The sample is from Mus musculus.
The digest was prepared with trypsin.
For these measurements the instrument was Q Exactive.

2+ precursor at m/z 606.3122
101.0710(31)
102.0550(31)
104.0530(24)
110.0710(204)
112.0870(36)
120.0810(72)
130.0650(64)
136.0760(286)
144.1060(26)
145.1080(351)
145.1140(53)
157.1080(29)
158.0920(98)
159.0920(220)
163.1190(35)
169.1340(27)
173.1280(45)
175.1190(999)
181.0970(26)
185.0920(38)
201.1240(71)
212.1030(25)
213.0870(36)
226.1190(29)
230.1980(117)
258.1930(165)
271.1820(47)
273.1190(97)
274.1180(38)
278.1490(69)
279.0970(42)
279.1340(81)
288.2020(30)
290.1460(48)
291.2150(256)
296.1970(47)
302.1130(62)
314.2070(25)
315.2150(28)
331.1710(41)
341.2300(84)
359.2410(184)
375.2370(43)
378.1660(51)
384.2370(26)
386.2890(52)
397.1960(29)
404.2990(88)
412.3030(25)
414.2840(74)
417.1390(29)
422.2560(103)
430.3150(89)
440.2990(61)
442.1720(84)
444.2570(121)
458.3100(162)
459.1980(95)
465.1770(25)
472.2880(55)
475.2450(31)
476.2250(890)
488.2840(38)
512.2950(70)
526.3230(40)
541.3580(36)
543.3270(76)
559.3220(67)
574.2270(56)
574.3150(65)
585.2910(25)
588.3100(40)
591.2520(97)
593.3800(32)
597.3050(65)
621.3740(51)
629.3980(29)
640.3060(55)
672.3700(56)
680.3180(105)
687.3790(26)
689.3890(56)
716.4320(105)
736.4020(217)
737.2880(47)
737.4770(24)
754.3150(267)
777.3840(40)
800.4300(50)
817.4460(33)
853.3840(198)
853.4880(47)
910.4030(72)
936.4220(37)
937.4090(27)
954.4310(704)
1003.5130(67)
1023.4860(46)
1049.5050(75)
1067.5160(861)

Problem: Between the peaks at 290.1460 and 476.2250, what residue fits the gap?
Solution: With a residue mass of 186.0793, tryptophan (W) matches the gap of 186.0790.

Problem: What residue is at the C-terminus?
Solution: Arginine [R].

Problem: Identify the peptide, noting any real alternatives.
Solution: (+144.10)-LTVYDWDR
Match confidence: 99%
Other possibilities: n/a

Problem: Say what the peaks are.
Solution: 112.0870 (immonium R-NH3), 136.0760 (immonium Y), 145.1080 (intact tag), 157.1080 (y1-H2O), 158.0920 (y1-NH3), 159.0920 (immonium W), 173.1280 (internal-TV-CO), 175.1190 (y1), 201.1240 (internal-TV), 230.1980 (a1), 258.1930 (b1), 273.1190 (y2-NH3), 274.1180 (internal-DW-CO), 279.0970 (internal-YD), 290.1460 (y2), 302.1130 (internal-DW), 341.2300 (b2-H2O), 359.2410 (b2), 378.1660 (internal-VYD), 417.1390 (internal-DWD), 430.3150 (a3), 440.2990 (b3-H2O), 458.3100 (b3), 459.1980 (y3-NH3), 465.1770 (internal-YDW), 476.2250 (y3), 574.2270 (y4-NH3), 591.2520 (y4), 593.3800 (a4), 597.3050 (p-H2O²⁺), 621.3740 (b4), 736.4020 (b5), 737.2880 (y5-NH3), 754.3150 (y5), 853.3840 (y6), 936.4220 (y7-H2O), 937.4090 (y7-NH3), 954.4310 (y7)

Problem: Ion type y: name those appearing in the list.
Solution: y1, y2, y3, y4, y5, y6 and y7.

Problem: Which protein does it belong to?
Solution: Myoferlin (Myof, Q69ZN7), residues 440 to 447.